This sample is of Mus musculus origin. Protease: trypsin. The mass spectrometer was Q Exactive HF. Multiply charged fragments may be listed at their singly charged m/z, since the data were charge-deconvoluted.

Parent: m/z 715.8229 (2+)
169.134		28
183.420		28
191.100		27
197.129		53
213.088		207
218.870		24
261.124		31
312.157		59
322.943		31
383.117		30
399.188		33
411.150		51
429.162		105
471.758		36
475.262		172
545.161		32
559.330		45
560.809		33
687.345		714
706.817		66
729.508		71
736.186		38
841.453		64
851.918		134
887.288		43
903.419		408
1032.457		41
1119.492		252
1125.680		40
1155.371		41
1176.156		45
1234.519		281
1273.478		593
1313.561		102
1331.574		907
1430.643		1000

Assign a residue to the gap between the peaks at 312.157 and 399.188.
The distance between the peaks is 87.031, which fits the residue mass of serine (S), 87.032.

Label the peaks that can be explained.
475.262 is y4; 687.345 is y6 +PD; 903.419 is y8 +SE; 1032.457 is y9 +E; 1119.492 is y10 +S; 1234.519 is y11 +D; 1331.574 is y12 +P; 197.129 is b2 +VP; 312.157 is b3 +D; 399.188 is b4 +S; 1313.561 is y12-18; 169.134 is a2; 706.817 is precursor-18^2; 1430.643 is precursor; 213.088 is PD internal; 429.162 is PDSE internal

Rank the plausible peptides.
VPDSESEPDTAQR [99%]

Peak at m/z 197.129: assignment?
That's b2 at m/z 197.129, in other words the first 2 residues (VP), charge 1+.